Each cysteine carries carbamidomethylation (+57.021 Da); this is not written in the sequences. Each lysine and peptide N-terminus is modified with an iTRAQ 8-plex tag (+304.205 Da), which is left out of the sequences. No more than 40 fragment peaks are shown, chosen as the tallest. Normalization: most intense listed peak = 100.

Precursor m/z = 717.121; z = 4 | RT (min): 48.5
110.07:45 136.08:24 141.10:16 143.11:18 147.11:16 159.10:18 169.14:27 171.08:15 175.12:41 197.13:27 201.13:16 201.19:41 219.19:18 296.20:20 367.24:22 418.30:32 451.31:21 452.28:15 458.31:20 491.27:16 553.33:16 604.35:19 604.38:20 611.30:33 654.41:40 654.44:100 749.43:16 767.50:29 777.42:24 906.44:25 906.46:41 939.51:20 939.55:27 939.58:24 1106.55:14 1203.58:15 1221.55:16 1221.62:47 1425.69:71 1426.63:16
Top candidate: TFSHELSDFGLESTAGDIPVVAIR
Posterior probability: 0.90
Competing matches: none close
PTMs: only the fixed ones
Formula: C121[13C]7H201N32[15N]O41
Monoisotopic mass: 2864.4863 Da
Matched intensity: 40%
Bond coverage: 9 of 23
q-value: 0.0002
Precursor neutral mass: 2864.455 Da
Order not shown by the fragments: T1-F2, S3-H4, L6-D8, F9-G10, L11-A15, G16-D17, P19-V20, V21-R24
Matched peaks: y4 (458.31) | b2 (553.33) | b8++ (611.30) | y6 (654.44) | y7 (767.50) | b4 (777.42) | b5 (906.46) | y9 (939.55) | b18++ (1106.55) | b8-H2O (1203.58) | b8 (1221.62) | b10 (1425.69)

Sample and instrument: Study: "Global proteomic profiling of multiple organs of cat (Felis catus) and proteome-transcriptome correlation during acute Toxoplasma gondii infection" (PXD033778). Derived from Felis catus. Peptides were produced with trypsin as the protease. Mass spectrometer used: TripleTOF 5600.